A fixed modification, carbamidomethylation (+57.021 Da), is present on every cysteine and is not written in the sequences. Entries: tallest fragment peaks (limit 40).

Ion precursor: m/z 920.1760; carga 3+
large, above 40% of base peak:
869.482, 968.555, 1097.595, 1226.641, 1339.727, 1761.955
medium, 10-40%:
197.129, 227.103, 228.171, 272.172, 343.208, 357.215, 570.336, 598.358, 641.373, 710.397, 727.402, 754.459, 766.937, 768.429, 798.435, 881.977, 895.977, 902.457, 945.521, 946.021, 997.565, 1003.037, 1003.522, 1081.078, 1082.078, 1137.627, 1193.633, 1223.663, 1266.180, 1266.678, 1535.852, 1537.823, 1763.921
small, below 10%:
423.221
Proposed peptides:
  VKEQLEAAKPEPVIEEVDLANLAPR | 0.99
Mods: none
Formula: C122H204N32O40
Error: +5.4 ppm
Bonds covered: 19 of 24
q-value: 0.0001
Protein's organism: Homo sapiens
Neutral mass: 2757.506 Da
Assigned peaks: 197.13 internal-PV, 227.10 internal-PE, 228.17 b2, 272.17 y2, 343.21 y3, 357.22 b3, 570.34 y5, 598.36 b5, 641.37 y6, 710.40 b13++, 727.40 b6, 754.46 y7, 766.94 b14++, 768.43 y14++, 798.44 b7, 869.48 b8, 895.98 b16++, 945.52 b17++, 946.02 b17++ M+1, 968.56 y9, 997.57 b9, 1003.04 b18++, 1081.08 y20++, 1097.60 y10, 1137.63 y21++, 1223.66 b11, 1226.64 y11, 1266.18 y23++, 1266.68 y23++ M+1, 1339.73 y12, 1535.85 y14, 1761.96 y16

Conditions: Sample: Homo sapiens. Experimental condition: material: anti-Flag immunoprecipitate from whole-cell lysate; extract: Flag affinity pull-down, SDS-PAGE gel bands. Cleavage enzyme: trypsin. Instrument: Q Exactive HF, HCD.